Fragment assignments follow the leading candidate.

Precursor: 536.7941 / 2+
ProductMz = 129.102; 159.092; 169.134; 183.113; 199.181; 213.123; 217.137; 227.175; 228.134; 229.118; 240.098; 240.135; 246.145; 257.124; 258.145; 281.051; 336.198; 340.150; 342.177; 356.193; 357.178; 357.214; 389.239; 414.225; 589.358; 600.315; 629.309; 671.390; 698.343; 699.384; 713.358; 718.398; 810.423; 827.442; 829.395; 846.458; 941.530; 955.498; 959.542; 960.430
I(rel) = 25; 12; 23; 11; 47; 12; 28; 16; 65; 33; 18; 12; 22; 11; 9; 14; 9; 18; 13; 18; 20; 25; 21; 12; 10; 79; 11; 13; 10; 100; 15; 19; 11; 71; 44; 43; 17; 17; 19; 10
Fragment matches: {"246.145": "y2 +QV", "258.145": "b2 +KE", "357.214": "b3 +V", "600.315": "b5 +GW", "699.384": "b6 +V", "827.442": "b7 +Q", "414.225": "b7^2", "955.498": "b8 +Q", "228.134": "y2-H2O", "229.118": "y2-NH3", "356.193": "y3-H2O", "357.178": "y3-NH3", "240.135": "b2-H2O", "810.423": "b7-NH3", "671.390": "a6", "257.124": "int QQ", "159.092": "imm. W"}
ID: KEVGWVQQV
Confidence in the match: 99%
Mods: none | Molecular formula: C49H77N13O14 | Cleavages seen: 6 of 8 | Source protein: Cytoglobin (CYGB, Q8WWM9) | Protein positions: 167-175 | Observed mass: 1071.574 Da

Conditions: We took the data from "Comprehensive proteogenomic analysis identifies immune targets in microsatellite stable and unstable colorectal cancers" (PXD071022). The sample comes from Homo sapiens. The sample: material: primary tumor tissue (large intestine); clinical group: mucinous adenocarcinoma; extract: HLA class I peptides (W6/32 immunoprecipitation). A protease was not used on the sample before the peptides were measured. Source instrument: Orbitrap Ascend.